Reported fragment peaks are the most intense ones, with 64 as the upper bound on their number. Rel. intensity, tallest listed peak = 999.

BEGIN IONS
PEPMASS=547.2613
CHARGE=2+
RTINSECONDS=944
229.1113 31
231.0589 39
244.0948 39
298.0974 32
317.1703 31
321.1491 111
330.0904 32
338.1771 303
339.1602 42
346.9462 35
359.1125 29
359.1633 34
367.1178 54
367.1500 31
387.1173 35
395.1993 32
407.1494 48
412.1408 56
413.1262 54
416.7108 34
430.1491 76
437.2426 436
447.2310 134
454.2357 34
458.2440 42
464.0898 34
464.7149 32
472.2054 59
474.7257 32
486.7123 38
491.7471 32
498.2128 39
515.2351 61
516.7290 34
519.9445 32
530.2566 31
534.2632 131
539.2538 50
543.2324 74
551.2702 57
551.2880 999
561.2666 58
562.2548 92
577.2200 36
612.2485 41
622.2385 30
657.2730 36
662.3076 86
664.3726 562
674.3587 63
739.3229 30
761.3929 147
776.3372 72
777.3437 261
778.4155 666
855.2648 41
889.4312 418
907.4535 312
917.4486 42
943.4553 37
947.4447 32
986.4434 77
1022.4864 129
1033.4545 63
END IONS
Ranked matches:
- ADENLNVYR (confidence 0.99)
Mods: none; Molecular formula: C46H72N14O17; Explained intensity: 67%; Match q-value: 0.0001; Measured neutral mass: 1092.508 Da; Residues whose order the peaks leave open: Y8-R9
Explained peaks: b3-H2O 298.0974, y2-NH3 321.1491, y2 338.1771, b4-H2O 412.1408, b4-NH3 413.1262, b4 430.1491, y3 437.2426, y7 2+ 454.2357, y4-NH3 534.2632, b5 543.2324, y4 551.2880, b6 657.2730, y5 664.3726, b7-NH3 739.3229, y6-NH3 761.3929, y6 778.4155, y7-H2O 889.4312, y7 907.4535, y8 1022.4864

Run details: Protein digestion was performed with trypsin.